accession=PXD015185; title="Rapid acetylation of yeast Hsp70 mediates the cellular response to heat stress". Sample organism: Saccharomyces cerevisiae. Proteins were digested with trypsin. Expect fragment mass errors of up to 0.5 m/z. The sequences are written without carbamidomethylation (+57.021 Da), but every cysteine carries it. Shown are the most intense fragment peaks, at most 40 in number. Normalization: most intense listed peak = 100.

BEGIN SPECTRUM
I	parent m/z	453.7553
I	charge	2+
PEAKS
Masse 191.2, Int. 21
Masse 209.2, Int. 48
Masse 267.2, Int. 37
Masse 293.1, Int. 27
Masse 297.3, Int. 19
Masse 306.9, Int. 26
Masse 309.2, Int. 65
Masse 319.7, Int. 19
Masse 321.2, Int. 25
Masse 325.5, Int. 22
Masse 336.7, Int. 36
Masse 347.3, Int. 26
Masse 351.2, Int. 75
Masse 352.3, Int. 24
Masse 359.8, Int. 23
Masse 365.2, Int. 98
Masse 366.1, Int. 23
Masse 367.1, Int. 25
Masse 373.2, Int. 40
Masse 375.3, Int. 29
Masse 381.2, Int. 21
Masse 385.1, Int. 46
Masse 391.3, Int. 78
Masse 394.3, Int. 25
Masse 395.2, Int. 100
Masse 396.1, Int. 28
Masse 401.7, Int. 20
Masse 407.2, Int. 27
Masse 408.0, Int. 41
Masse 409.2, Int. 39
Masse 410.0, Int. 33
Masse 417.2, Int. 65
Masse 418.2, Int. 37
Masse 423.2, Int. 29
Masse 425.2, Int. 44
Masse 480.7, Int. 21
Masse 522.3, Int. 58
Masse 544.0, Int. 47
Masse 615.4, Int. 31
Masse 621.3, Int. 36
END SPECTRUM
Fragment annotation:
y3	375.3
y4	522.3
y5	621.3
y7(2+)	425.2
b4	385.1
b4-H2O	367.1
Likeliest peptide: GDIVFISR [fairly confident, 90%]
Molecular formula: C41H67N11O12
Precursor error: -1.1 ppm
Share of listed intensity explained: 16%
Backbone bonds with an ion: 4 of 7
Protein match: Myosin-3 (MYO3, P36006)
Protein positions: 1145-1152
Order not fixed by the main ion series: D2-I3, I6-R8